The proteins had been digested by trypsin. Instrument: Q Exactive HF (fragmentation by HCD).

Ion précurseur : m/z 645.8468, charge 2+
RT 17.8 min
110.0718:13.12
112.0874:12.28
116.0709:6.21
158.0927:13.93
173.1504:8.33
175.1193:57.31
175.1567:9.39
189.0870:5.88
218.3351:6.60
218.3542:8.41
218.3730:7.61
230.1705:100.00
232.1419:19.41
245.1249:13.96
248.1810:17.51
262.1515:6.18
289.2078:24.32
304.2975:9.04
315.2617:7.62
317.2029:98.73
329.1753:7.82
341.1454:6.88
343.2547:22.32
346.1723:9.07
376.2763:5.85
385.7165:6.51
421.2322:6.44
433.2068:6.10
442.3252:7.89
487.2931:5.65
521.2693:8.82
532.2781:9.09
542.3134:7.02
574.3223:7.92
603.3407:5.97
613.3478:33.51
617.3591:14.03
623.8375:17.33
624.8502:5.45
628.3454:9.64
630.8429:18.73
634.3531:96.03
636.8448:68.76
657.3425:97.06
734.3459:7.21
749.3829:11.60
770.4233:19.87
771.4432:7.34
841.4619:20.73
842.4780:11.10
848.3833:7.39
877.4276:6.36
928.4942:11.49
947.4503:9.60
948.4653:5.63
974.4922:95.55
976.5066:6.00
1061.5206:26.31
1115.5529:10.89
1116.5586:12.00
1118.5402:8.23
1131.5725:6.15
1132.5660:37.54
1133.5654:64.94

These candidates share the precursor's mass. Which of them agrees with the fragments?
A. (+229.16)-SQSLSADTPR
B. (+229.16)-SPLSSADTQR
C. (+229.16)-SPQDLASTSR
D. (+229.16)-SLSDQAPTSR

C ((+229.16)-SPQDLASTSR). Counting the matched b and y ions gives 4 for A, 5 for B, 12 for C and 6 for D.

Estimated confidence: firm, 99%
Labelled peaks: immonium R-17 = 112.0874; y1-17 = 158.0927; y1 = 175.1193; int(ST) = 189.0870; intact tag = 230.1705; y2-17 = 245.1249; y2 = 262.1515; a1 = 289.2078; b1 = 317.2029; int(PQD) = 341.1454; y3-17 = 346.1723; y4-17 = 433.2068; y5 = 521.2693; b3 = 542.3134; y6 = 634.3531; precursor-18^2 = 636.8448; b4 = 657.3425; y7 = 749.3829; b5 = 770.4233; b6 = 841.4619; b7 = 928.4942; y9 = 974.4922